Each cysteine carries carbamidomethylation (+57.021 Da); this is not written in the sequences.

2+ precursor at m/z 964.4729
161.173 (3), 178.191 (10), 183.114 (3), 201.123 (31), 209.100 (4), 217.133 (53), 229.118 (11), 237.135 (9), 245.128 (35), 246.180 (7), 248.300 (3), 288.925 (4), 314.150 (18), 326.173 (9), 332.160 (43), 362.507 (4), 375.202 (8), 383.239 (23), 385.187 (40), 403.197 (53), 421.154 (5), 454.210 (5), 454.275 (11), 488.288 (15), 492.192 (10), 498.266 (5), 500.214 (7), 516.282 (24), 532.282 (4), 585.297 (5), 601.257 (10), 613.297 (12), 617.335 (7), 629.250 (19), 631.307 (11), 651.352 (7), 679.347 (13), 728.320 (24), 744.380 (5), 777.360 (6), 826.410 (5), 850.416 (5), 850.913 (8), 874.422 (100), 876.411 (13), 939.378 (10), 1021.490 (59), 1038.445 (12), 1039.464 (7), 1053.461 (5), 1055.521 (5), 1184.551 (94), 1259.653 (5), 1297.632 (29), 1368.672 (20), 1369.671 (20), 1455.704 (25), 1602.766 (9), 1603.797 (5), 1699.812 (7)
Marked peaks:
y2	246.180
y3	383.239
y4	454.275
y5	617.335
y6	777.360
y7	874.422
y8	1021.490
y9	1184.551
y10	1297.632
y11	1368.672
y12	1455.704
y13	1602.766
y14	1699.812
y14++	850.416
b2	229.118
b3	326.173
b6	631.307
b6-H2O	613.297
a2	201.123
int PF-CO	217.133
int HV	237.135
int PF	245.128
int PFS-H2O	314.150
int PFS	332.160
int PFSA	403.197
int PCY	421.154
int PCYA	492.192
int PFSAI	516.282
int PCYAH	629.250
int PFSAIY	679.347
int PCYAHV	728.320
y14++ isotope	850.913
y11 isotope	1369.671
Top candidate: DIPFSAIYFPCYAHVK
Probability: 99%
Lower-ranked matches: none found
Chemical formula: C93H130N20O23S; Backbone bonds with an ion: 13 of 15; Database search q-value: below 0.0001; Protein match: Electrogenic aspartate/glutamate antiporter SLC25A13, mitochondrial (SLC25A13, Q9UJS0); Protein positions: 493-508; Organism: Homo sapiens; Neutral mass: 1926.931 Da

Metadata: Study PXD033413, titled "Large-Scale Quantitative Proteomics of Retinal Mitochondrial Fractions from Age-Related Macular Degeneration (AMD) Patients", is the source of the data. The origin of the sample is Homo sapiens. Protein cleavage by trypsin. The instrument used was Orbitrap Fusion Lumos.